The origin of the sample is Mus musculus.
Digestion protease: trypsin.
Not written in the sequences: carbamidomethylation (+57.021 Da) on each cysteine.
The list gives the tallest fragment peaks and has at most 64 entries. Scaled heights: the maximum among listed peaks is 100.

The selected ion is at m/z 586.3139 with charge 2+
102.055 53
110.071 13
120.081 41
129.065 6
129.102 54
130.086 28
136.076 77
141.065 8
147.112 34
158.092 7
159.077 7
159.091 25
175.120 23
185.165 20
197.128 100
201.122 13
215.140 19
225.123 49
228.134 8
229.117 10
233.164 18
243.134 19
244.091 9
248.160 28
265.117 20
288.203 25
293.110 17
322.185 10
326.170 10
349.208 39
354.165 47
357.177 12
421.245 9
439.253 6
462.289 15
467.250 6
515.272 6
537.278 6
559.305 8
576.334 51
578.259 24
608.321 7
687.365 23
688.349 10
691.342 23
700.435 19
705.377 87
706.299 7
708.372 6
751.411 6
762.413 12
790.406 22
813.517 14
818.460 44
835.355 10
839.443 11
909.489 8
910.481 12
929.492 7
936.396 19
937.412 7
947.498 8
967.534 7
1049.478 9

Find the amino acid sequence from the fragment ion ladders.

The precursor at m/z 586.3139 with charge 2+ has a neutral mass of 1170.613 Da.

y ions read from the C-terminal end; the starting point is water plus a proton (19.018):
y1 147.112: +128.094 = K
y2 248.160: +101.048 = T
y3 349.208: +101.048 = T
y4 462.289: +113.081 = L/I
y5 576.334: +114.045 = N
y6 705.377: +129.043 = E
y7 818.460: +113.083 = L/I
y8 947.498: +129.038 = E
From the end of the y ladder to the whole peptide (MH+): 224.12 = a gap, left open

Starting from a proton (1.007), the b series reads from the N-terminus:
b? 225.123: +224.116 = a gap, left open
b? 354.165: +129.042 = E
b? 467.250: +113.085 = L/I

Together the steps give <gap 224.116>ELENLTTK, with each open stretch written as its mass. L is written for L/I.

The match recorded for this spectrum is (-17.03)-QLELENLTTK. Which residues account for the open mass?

224.116: (-17.03)-QL, 224.116 by calculation
Calculated mass 1170.613 Da; observed 1170.613 Da.

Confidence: 99%
Annotated peaks: 197.128 [a2], 705.377 [y6], 129.102 [y1-H2O], 102.055 [immonium E], 576.334 [y5], 225.123 [b2], 354.165 [b3], 818.460 [y7], 349.208 [y3], 147.112 [y1], 248.160 [y2], 130.086 [y1-NH3], 687.365 [y6-H2O], 215.140 [int. LT], 243.134 [int. LE], 462.289 [y4], 357.177 [int. LEN], 688.349 [y6-NH3], 326.170 [a3], 244.091 [int. EN], 947.498 [y8], 228.134 [int. NL], 559.305 [y5-NH3], 929.492 [y8-H2O], 467.250 [b4], 439.253 [a4]